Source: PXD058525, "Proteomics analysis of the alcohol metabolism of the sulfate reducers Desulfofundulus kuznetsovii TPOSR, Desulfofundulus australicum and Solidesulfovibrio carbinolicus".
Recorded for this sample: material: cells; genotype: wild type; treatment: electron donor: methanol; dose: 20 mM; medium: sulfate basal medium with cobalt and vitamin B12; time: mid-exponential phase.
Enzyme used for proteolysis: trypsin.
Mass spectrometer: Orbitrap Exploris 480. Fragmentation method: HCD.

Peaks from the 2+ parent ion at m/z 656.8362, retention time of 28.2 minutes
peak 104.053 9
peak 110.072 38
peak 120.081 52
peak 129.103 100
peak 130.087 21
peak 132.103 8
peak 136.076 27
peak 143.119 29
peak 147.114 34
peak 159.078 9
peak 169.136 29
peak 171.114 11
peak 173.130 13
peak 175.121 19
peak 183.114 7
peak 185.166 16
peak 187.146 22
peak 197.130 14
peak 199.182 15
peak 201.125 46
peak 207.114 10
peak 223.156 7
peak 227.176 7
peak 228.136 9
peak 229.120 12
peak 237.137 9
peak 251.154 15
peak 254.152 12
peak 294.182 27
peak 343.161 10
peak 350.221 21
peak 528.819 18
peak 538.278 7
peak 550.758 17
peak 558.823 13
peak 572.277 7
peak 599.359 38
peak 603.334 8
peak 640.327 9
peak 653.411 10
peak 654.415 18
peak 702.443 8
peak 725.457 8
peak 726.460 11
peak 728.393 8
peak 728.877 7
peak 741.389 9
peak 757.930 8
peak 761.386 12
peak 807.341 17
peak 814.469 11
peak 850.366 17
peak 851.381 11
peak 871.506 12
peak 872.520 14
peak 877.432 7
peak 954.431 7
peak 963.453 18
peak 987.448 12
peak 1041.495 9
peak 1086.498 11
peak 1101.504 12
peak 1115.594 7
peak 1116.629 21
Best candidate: LVHLYDYDFK (99%)
Modifications: none; Formula: C64H89N13O17; Matched intensity: 37%
Labelled peaks:
peak 104.053 9 [unknown]
peak 110.072 38 [immonium H]
peak 120.081 52 [immonium F]
peak 129.103 100 [y1-18]
peak 130.087 21 [y1-17]
peak 132.103 8 [unknown]
peak 136.076 27 [immonium Y]
peak 143.119 29 [unknown]
peak 147.114 34 [y1]
peak 159.078 9 [unknown]
peak 169.136 29 [unknown]
peak 171.114 11 [unknown]
peak 173.130 13 [unknown]
peak 175.121 19 [unknown]
peak 183.114 7 [unknown]
peak 185.166 16 [a2]
peak 187.146 22 [unknown]
peak 197.130 14 [unknown]
peak 199.182 15 [unknown]
peak 201.125 46 [unknown]
peak 207.114 10 [unknown]
peak 223.156 7 [unknown]
peak 227.176 7 [unknown]
peak 228.136 9 [unknown]
peak 229.120 12 [unknown]
peak 237.137 9 [unknown]
peak 251.154 15 [unknown]
peak 254.152 12 [unknown]
peak 294.182 27 [y2]
peak 343.161 10 [unknown]
peak 350.221 21 [b3]
peak 528.819 18 [unknown]
peak 538.278 7 [unknown]
peak 550.758 17 [y8(2+)]
peak 558.823 13 [unknown]
peak 572.277 7 [y4]
peak 599.359 38 [unknown]
peak 603.334 8 [unknown]
peak 640.327 9 [unknown]
peak 653.411 10 [unknown]
peak 654.415 18 [unknown]
peak 702.443 8 [unknown]
peak 725.457 8 [unknown]
peak 726.460 11 [unknown]
peak 728.393 8 [unknown]
peak 728.877 7 [unknown]
peak 741.389 9 [unknown]
peak 757.930 8 [unknown]
peak 761.386 12 [unknown]
peak 807.341 17 [unknown]
peak 814.469 11 [unknown]
peak 850.366 17 [y6]
peak 851.381 11 [unknown]
peak 871.506 12 [unknown]
peak 872.520 14 [unknown]
peak 877.432 7 [unknown]
peak 954.431 7 [unknown]
peak 963.453 18 [y7]
peak 987.448 12 [unknown]
peak 1041.495 9 [unknown]
peak 1086.498 11 [unknown]
peak 1101.504 12 [unknown]
peak 1115.594 7 [unknown]
peak 1116.629 21 [unknown]